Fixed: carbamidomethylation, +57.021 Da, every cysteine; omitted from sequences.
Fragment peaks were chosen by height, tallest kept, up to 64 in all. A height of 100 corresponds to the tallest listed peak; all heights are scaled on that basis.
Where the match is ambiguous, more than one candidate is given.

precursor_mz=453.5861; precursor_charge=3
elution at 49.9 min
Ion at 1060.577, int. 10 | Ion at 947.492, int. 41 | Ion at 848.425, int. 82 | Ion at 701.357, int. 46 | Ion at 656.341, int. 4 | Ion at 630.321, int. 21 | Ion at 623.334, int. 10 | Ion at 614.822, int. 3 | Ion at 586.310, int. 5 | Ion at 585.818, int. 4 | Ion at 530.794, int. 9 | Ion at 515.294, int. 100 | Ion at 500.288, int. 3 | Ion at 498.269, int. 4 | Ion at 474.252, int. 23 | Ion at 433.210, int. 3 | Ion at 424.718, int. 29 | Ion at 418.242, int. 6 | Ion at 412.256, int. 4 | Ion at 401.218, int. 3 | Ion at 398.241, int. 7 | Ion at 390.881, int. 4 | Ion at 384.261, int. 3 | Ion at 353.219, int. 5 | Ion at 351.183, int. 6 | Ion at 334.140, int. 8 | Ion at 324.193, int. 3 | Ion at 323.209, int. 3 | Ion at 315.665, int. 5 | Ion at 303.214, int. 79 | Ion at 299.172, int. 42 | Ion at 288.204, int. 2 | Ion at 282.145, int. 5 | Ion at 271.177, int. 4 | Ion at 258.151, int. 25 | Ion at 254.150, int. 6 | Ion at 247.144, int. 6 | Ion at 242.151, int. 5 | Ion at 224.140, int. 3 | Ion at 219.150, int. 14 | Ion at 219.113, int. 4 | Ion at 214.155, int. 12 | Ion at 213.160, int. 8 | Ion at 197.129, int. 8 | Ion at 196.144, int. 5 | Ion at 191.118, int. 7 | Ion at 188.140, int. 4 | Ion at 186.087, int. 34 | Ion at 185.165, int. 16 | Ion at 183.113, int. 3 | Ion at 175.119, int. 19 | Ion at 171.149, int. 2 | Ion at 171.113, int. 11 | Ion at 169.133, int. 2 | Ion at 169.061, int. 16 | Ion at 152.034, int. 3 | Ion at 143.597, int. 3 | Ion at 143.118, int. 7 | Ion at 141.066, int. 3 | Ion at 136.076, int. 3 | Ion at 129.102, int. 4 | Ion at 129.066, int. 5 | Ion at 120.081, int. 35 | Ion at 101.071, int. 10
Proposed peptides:
1. LGQIVFADPDKR (prob. 0.99)
Elemental formula: C61H99N17O18; Precursor error: +0.8 ppm; Matched intensity: 89%; Bonds covered: 11 of 11; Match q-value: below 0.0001; From protein: HMA domain-containing protein (KIW84_031001, A0A9D5AWY6); Position in protein: 69-80; Neutral mass: 1357.736 Da; Order not fixed by the main ion series: none
Peak assignments:
Ion at 1060.577, int. 10 (y9) | Ion at 947.492, int. 41 (y8) | Ion at 848.425, int. 82 (y7) | Ion at 701.357, int. 46 (y6) | Ion at 656.341, int. 4 (none) | Ion at 630.321, int. 21 (y5) | Ion at 623.334, int. 10 (y11^2+) | Ion at 614.822, int. 3 (y11-NH3^2+) | Ion at 586.310, int. 5 (y10-NH3^2+) | Ion at 585.818, int. 4 (y10-H2O^2+) | Ion at 530.794, int. 9 (y9^2+) | Ion at 515.294, int. 100 (y4) | Ion at 500.288, int. 3 (none) | Ion at 498.269, int. 4 (y4-NH3) | Ion at 474.252, int. 23 (y8^2+) | Ion at 433.210, int. 3 (int(VFAD)) | Ion at 424.718, int. 29 (y7^2+) | Ion at 418.242, int. 6 (y3) | Ion at 412.256, int. 4 (b4) | Ion at 401.218, int. 3 (y3-NH3) | Ion at 398.241, int. 7 (int(GQIV)) | Ion at 390.881, int. 4 (none) | Ion at 384.261, int. 3 (a4) | Ion at 353.219, int. 5 (none) | Ion at 351.183, int. 6 (y6^2+) | Ion at 334.140, int. 8 (int(FAD)) | Ion at 324.193, int. 3 (none) | Ion at 323.209, int. 3 (none) | Ion at 315.665, int. 5 (y5^2+) | Ion at 303.214, int. 79 (y2) | Ion at 299.172, int. 42 (b3) | Ion at 288.204, int. 2 (none) | Ion at 282.145, int. 5 (b3-NH3) | Ion at 271.177, int. 4 (a3) | Ion at 258.151, int. 25 (y4^2+) | Ion at 254.150, int. 6 (none) | Ion at 247.144, int. 6 (int(VF)) | Ion at 242.151, int. 5 (int(QI)) | Ion at 224.140, int. 3 (none) | Ion at 219.150, int. 14 (int(VF-CO)) | Ion at 219.113, int. 4 (int(FA)) | Ion at 214.155, int. 12 (int(QI-CO)) | Ion at 213.160, int. 8 (int(IV)) | Ion at 197.129, int. 8 (none) | Ion at 196.144, int. 5 (none) | Ion at 191.118, int. 7 (int(FA-CO)) | Ion at 188.140, int. 4 (none) | Ion at 186.087, int. 34 (int(GQ)) | Ion at 185.165, int. 16 (int(IV-CO)) | Ion at 183.113, int. 3 (none) | Ion at 175.119, int. 19 (y1) | Ion at 171.149, int. 2 (none) | Ion at 171.113, int. 11 (b2) | Ion at 169.133, int. 2 (none) | Ion at 169.061, int. 16 (none) | Ion at 152.034, int. 3 (none) | Ion at 143.597, int. 3 (y2-NH3^2+) | Ion at 143.118, int. 7 (a2) | Ion at 141.066, int. 3 (none) | Ion at 136.076, int. 3 (none) | Ion at 129.102, int. 4 (none) | Ion at 129.066, int. 5 (none) | Ion at 120.081, int. 35 (immonium F) | Ion at 101.071, int. 10 (immonium Q)

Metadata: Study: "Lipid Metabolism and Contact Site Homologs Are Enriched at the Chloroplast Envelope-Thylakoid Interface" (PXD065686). Species: Lathyrus oleraceus. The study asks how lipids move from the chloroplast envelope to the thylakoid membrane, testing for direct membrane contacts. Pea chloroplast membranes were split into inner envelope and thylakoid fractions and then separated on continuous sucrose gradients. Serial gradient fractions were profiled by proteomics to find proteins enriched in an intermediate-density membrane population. Experimental condition: material: chloroplast membrane fraction; extract: sucrose gradient membrane fraction, in-gel tryptic digest. enzyme=trypsin. MS instrument: Orbitrap Eclipse.